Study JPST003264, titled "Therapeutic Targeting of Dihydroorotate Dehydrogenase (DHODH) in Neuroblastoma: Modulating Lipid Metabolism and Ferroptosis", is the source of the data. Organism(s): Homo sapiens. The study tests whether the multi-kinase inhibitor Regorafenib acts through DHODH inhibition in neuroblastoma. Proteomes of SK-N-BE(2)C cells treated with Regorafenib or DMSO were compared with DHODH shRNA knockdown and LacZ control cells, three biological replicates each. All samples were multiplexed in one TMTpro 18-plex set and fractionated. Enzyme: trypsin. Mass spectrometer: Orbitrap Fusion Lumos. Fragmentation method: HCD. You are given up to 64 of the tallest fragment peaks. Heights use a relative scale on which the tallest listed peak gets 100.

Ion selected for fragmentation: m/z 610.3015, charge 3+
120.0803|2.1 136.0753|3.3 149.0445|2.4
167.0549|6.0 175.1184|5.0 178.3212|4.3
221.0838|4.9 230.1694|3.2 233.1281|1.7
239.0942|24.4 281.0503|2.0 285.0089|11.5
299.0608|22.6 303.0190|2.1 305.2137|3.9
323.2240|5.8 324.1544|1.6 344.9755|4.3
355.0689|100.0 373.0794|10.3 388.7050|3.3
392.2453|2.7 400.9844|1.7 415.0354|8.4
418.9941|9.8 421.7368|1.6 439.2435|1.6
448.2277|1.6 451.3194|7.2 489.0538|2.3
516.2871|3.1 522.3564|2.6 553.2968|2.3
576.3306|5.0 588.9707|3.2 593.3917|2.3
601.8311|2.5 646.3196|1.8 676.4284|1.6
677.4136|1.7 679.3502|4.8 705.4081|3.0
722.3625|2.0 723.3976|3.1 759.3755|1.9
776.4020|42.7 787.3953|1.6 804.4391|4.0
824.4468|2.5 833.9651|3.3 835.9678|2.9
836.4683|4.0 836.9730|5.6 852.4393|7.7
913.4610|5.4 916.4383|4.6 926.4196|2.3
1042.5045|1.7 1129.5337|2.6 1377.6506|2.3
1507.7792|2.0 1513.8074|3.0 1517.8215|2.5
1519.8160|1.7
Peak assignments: [(776.4020, "y6"), (852.4393, "b5-CH4SO"), (913.4610, "y7"), (175.1184, "y1"), (679.3502, "y5"), (916.4383, "b5"), (305.2137, "tag ion"), (136.0753, "Y immonium"), (388.7050, "y6^2"), (588.9707, "prec-CH4SO^3"), (516.2871, "y4"), (723.3976, "b4-CH4SO"), (1129.5337, "y9"), (553.2968, "b2"), (1377.6506, "y11"), (120.0803, "F immonium"), (759.3755, "y6-NH3"), (1042.5045, "y8"), (787.3953, "b4")]
Sequences that fit:
* [+304.2071]-M[+15.9949]TFSEHPYNNLR (99%)
Precursor error: -3.9 ppm
Bonds covered: 9 of 11
Stretches of unproven order: N9-L11